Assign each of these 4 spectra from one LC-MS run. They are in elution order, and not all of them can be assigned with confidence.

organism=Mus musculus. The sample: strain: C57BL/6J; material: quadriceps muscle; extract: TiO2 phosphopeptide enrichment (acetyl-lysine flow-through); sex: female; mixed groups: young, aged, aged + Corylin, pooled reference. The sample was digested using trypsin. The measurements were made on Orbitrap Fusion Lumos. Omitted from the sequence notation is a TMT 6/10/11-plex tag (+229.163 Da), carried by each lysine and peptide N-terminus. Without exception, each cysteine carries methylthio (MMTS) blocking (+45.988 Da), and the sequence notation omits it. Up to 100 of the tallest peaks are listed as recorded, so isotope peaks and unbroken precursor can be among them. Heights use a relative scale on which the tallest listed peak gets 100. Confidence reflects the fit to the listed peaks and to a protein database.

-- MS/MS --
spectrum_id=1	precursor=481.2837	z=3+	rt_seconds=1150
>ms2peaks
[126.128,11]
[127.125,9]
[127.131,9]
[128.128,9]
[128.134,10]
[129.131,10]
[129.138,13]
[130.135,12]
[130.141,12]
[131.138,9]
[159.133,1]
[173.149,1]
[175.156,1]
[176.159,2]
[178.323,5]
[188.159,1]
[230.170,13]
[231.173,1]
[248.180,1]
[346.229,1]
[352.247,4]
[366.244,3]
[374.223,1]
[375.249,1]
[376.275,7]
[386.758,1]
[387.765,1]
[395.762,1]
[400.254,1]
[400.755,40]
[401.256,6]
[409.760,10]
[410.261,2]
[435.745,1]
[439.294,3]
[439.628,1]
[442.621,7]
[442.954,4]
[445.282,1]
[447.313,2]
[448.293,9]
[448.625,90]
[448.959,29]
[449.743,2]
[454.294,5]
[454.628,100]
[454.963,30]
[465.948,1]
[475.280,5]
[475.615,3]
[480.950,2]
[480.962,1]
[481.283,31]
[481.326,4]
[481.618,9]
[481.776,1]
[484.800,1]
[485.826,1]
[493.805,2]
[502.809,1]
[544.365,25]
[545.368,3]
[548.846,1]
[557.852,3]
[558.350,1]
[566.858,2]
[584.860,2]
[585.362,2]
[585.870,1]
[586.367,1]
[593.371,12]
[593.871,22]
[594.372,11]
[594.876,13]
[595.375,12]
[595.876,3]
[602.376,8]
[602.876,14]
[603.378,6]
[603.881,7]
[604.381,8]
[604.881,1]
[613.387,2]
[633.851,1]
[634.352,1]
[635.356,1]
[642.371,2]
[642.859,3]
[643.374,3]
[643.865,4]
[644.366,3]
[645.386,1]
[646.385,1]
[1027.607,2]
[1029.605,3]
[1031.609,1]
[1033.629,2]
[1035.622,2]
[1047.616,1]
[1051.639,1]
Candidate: GSKS(ph)PAK (confidence 0.99)
Explained intensity: 51%
Peak annotations: 126.128 reporter ion, 127.125 reporter ion, 127.131 reporter ion, 128.128 reporter ion, 128.134 reporter ion, 129.131 reporter ion, 129.138 reporter ion, 130.135 reporter ion, 130.141 reporter ion, 131.138 reporter ion, 230.170 cleaved tag, 231.173 cleaved tag+i, 346.229 a2, 366.244 b3(2+), 374.223 b2, 376.275 y1, 400.755 b4-H3PO4(2+), 401.256 b4-H3PO4(2+)+i, 447.313 y2, 448.625 precursor-H3PO4(3+), 448.959 precursor-H3PO4(3+)+i, 449.743 b4(2+), 475.280 precursor-H2O(3+), 475.615 precursor-H2O(3+)+i, 481.283 precursor(3+), 481.618 precursor(3+)+i, 484.800 b6-H3PO4(2+), 485.826 y5-H3PO4(2+), 544.365 y3, 545.368 y3+i, 613.387 y4-H3PO4

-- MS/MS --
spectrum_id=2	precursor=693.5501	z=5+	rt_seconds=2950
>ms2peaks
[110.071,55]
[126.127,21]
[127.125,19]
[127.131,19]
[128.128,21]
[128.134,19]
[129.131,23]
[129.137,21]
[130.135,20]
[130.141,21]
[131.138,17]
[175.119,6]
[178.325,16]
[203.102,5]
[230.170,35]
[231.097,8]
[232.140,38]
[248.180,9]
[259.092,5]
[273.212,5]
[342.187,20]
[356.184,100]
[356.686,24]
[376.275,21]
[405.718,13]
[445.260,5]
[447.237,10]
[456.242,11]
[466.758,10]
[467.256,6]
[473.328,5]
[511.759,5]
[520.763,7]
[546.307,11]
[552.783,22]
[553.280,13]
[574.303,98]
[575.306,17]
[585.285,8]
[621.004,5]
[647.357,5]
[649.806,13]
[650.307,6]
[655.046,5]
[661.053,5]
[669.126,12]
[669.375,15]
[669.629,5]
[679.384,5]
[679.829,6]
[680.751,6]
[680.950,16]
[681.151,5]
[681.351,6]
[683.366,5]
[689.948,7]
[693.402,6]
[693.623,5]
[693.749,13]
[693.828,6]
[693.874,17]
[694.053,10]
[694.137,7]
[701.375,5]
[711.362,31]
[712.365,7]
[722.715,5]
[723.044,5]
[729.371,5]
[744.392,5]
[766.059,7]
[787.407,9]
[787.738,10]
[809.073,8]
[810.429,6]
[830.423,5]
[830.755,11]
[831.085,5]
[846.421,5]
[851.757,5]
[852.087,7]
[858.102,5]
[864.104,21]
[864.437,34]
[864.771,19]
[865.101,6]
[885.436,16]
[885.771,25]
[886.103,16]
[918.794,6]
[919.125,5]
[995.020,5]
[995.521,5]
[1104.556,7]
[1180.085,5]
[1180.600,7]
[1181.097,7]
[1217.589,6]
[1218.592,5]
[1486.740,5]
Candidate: ASGEHVTEEEIESLM(ox)KDGDKNNDGR (confidence 0.99)
Explained intensity: 69%
Peak annotations: 110.071 imm(H), 126.127 reporter ion, 127.125 reporter ion, 127.131 reporter ion, 128.128 reporter ion, 128.134 reporter ion, 129.131 reporter ion, 129.137 reporter ion, 130.135 reporter ion, 130.141 reporter ion, 131.138 reporter ion, 175.119 y1, 203.102 int. TE-CO, 230.170 cleaved tag, 231.097 int. TE, 232.140 y2, 259.092 int. EE, 273.212 a1, 356.184 b5(2+), 356.686 b5(2+)+i, 405.718 b6(2+), 445.260 b3, 447.237 b7-H2O(2+), 456.242 b7(2+), 466.758 y6(2+), 467.256 y6(2+)+i, 511.759 b8-H2O(2+), 520.763 b8(2+), 546.307 a4, 552.783 y8(2+), 553.280 y8(2+)+i, 574.303 b4, 575.306 b4+i, 585.285 b9(2+), 649.806 b10(2+), 650.307 b10(2+)+i, 680.751 precursor-CH4SO(5+), 680.950 precursor-CH4SO(5+)+i, 681.151 precursor-CH4SO(5+)+2i, 681.351 precursor-CH4SO(5+)+3i, 683.366 a5, 689.948 precursor-H2O(5+), 701.375 int. DKNN, 711.362 b5, 712.365 b5+i, 722.715 y15(3+), 723.044 y15(3+)+i, 810.429 b6, 851.757 y18(3+), 852.087 y18(3+)+i, 885.436 y19(3+), 885.771 y19(3+)+i, 886.103 y19(3+)+2i, 1104.556 y8

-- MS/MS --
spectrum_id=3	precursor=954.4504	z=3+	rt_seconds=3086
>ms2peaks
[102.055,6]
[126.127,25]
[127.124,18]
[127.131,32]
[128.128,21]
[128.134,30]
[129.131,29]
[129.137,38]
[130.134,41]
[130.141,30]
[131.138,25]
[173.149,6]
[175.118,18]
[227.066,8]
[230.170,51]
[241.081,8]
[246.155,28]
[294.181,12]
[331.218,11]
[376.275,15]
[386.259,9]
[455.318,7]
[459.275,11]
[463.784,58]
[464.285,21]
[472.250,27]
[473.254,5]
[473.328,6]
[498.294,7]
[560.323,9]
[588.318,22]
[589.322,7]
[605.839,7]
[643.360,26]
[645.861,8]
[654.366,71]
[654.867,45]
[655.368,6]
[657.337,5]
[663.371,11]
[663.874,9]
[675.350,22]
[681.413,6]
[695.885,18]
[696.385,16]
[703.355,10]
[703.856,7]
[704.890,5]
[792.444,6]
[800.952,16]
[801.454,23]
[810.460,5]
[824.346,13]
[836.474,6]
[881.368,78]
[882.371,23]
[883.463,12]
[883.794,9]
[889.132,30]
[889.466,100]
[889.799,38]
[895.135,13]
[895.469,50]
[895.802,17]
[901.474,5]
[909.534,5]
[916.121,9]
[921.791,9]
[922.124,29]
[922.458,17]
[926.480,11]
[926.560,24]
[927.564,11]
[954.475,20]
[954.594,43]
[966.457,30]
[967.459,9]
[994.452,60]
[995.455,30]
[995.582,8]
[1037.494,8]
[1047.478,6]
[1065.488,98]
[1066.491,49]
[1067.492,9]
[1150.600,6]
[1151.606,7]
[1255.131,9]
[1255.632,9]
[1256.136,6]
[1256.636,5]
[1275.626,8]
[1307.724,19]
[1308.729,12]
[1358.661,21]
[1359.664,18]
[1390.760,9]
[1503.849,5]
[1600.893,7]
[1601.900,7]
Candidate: TQESCGIAPLT(ph)PSQS(ph)PKPEAR (confidence 0.98)
Explained intensity: 68%
Peak annotations: 102.055 imm(E), 126.127 reporter ion, 127.124 reporter ion, 127.131 reporter ion, 128.128 reporter ion, 128.134 reporter ion, 129.131 reporter ion, 129.137 reporter ion, 130.134 reporter ion, 130.141 reporter ion, 131.138 reporter ion, 175.118 y1, 230.170 cleaved tag, 246.155 y2, 331.218 b1, 455.318 int. PK, 459.275 b2, 463.784 y6(2+), 464.285 y6(2+)+i, 472.250 y4, 473.254 y4+i, 498.294 y7-H3PO4(2+), 560.323 a3, 588.318 b3, 589.322 b3+i, 605.839 y9-H3PO4(2+), 654.366 y10-H3PO4(2+), 654.867 y10-H3PO4(2+)+i, 655.368 y10-H3PO4(2+)+2i, 657.337 b4-H2O, 675.350 b4, 681.413 int. PKPE, 703.355 y10(2+), 703.856 y10(2+)+i, 824.346 b5, 881.368 b6, 882.371 b6+i, 909.534 y6-NH3, 921.791 precursor-H3PO4(3+), 922.124 precursor-H3PO4(3+)+i, 922.458 precursor-H3PO4(3+)+2i, 926.560 y6, 927.564 y6+i, 966.457 a7, 967.459 a7+i, 994.452 b7, 995.455 b7+i, 995.582 y7-H3PO4, 1037.494 a8, 1047.478 b8-H2O, 1065.488 b8, 1066.491 b8+i, 1067.492 b8+2i, 1275.626 b10, 1307.724 y10-H3PO4, 1308.729 y10-H3PO4+i, 1358.661 b11-H3PO4, 1359.664 b11-H3PO4+i

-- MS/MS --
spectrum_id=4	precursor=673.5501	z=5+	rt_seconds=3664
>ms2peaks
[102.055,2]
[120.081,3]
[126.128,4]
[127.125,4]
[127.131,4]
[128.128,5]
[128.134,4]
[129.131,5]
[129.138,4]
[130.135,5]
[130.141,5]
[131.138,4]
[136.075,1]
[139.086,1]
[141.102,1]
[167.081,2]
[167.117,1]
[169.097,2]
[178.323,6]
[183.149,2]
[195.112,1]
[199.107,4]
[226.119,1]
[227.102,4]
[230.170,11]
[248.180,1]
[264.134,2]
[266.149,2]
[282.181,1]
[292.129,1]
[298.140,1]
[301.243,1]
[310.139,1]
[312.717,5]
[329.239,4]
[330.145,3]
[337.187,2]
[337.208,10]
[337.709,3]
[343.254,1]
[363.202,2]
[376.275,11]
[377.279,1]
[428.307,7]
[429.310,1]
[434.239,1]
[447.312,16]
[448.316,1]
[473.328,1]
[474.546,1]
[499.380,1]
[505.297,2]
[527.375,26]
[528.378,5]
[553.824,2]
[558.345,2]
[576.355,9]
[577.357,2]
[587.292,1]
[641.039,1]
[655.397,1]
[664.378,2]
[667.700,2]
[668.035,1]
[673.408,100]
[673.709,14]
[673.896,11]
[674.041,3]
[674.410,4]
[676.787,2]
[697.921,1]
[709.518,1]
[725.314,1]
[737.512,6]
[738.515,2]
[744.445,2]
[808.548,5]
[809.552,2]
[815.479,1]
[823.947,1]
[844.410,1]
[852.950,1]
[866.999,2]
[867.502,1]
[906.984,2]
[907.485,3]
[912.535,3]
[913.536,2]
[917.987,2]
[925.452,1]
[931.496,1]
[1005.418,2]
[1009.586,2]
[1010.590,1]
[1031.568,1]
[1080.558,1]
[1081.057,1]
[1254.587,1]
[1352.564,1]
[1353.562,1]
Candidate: VVVPIAPTYRS(ph)PGPS(ph)PYSPPPAAPEAK (confidence 0.40); alternatively VVVPIAPTYRS(ph)PGPSPYS(ph)PPPAAPEAK (confidence 0.25); alternatively VVVPIAPT(ph)YRSPGPS(ph)PYSPPPAAPEAK (confidence 0.10); alternatively VVVPIAPTYRS(ph)PGPSPY(ph)SPPPAAPEAK (confidence 0.05)
The site of the modification is ambiguous.
Peak annotations, taking the likeliest candidate: 102.055 imm(E), 126.128 reporter ion, 127.125 reporter ion, 127.131 reporter ion, 128.128 reporter ion, 128.134 reporter ion, 129.131 reporter ion, 129.138 reporter ion, 130.135 reporter ion, 130.141 reporter ion, 131.138 reporter ion, 136.075 imm(Y), 141.102 int. AP-CO, 167.117 int. PP-CO, 169.097 int. AP, 195.112 int. PP, 199.107 int. PT, 227.102 int. PE, 230.170 cleaved tag, 266.149 int. PPA, 282.181 int. PIA, 298.140 int. APE, 301.243 a1, 329.239 b1, 337.187 int. PPAA, 337.208 y4(2+), 337.709 y4(2+)+i, 363.202 int. PPPA, 376.275 y1, 377.279 y1+i, 428.307 b2, 429.310 b2+i, 434.239 int. PPPAA, 447.312 y2, 448.316 y2+i, 499.380 a3, 505.297 y8(2+), 527.375 b3, 528.378 b3+i, 553.824 y9(2+), 558.345 y3-H2O, 576.355 y3, 577.357 y3+i, 655.397 y4-H2O, 697.921 b11-H3PO4(2+), 709.518 a5, 737.512 b5, 738.515 b5+i, 744.445 y5, 808.548 b6, 809.552 b6+i, 815.479 y6, 823.947 b13(2+), 906.984 b15-H3PO4(2+), 907.485 b15-H3PO4(2+)+i, 912.535 y7, 913.536 y7+i, 1009.586 y8, 1010.590 y8+i, 1080.558 b18-H3PO4(2+), 1081.057 b18-H3PO4(2+)+i